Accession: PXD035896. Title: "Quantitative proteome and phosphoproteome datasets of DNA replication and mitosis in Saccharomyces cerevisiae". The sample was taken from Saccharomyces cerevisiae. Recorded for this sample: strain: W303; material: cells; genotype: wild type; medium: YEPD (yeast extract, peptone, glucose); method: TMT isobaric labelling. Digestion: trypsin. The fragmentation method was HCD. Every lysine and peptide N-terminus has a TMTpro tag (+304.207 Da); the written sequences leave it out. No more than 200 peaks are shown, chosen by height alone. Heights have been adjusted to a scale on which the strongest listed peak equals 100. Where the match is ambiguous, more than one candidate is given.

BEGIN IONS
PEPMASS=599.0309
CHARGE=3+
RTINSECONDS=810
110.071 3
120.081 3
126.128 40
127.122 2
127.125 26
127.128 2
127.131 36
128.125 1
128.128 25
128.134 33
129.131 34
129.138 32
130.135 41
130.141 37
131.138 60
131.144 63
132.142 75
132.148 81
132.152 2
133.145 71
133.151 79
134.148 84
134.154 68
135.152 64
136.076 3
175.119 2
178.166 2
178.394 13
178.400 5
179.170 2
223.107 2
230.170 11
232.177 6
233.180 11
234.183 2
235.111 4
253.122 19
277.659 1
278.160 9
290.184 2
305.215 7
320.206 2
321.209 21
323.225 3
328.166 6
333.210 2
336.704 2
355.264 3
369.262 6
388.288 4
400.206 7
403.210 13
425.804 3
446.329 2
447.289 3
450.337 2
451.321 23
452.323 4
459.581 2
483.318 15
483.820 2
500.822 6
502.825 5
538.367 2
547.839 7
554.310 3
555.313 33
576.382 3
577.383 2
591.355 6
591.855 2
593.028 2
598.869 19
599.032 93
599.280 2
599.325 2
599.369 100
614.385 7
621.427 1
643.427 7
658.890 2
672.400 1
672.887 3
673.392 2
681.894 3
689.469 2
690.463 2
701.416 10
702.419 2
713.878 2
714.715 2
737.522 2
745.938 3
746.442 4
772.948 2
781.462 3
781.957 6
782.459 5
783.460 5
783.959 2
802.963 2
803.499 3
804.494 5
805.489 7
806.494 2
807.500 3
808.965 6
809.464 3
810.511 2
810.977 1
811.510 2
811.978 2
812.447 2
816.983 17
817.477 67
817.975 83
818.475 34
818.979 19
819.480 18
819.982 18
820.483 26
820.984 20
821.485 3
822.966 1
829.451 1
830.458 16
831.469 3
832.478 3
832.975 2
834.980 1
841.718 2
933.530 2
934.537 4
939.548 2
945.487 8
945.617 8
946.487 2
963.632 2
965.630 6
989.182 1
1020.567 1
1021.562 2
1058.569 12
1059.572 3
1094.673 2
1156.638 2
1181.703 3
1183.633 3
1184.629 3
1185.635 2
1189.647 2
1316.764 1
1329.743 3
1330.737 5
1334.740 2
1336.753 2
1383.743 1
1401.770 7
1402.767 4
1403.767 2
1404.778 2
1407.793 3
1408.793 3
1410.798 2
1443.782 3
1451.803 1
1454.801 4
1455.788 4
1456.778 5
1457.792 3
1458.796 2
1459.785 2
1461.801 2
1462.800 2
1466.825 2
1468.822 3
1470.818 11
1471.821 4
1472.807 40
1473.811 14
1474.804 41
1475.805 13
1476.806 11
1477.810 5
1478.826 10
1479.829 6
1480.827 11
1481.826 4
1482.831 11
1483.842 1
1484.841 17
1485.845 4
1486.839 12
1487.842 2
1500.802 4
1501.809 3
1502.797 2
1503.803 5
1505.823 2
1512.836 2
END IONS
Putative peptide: KLDESYK
ID confidence: firm
Modified residues: only the fixed ones
Precursor error: -0.0 ppm
Bond coverage: 6 of 6
Protein's organism: Saccharomyces cerevisiae
Ion assignments: 126.13: tag reporter, 127.12: tag reporter, 127.13: tag reporter, 127.13: tag reporter, 127.13: tag reporter, 128.13: tag reporter, 128.13: tag reporter, 128.13: tag reporter, 129.13: tag reporter, 129.14: tag reporter, 130.14: tag reporter, 130.14: tag reporter, 131.14: tag reporter, 131.14: tag reporter, 132.14: tag reporter, 132.15: tag reporter, 132.15: tag reporter, 133.15: tag reporter, 133.15: tag reporter, 134.15: tag reporter, 134.15: tag reporter, 135.15: tag reporter, 136.08: imm Y, 305.22: whole tag, 369.26: b1++, 425.80: b2++, 451.32: y1, 452.32: y1 isotope, 483.32: b3++, 483.82: b3++ isotope, 547.84: b4++, 591.36: b5++, 591.86: b5++ isotope, 593.03: precursor-H2O+++, 599.03: precursor+++, 599.37: precursor+++ isotope, 614.39: y2, 672.89: b6++, 673.39: b6++ isotope, 701.42: y3, 702.42: y3 isotope, 737.52: b1, 812.45: y4-H2O, 830.46: y4, 945.49: y5, 946.49: y5 isotope, 965.63: b3, 1058.57: y6, 1059.57: y6 isotope, 1094.67: b4, 1181.70: b5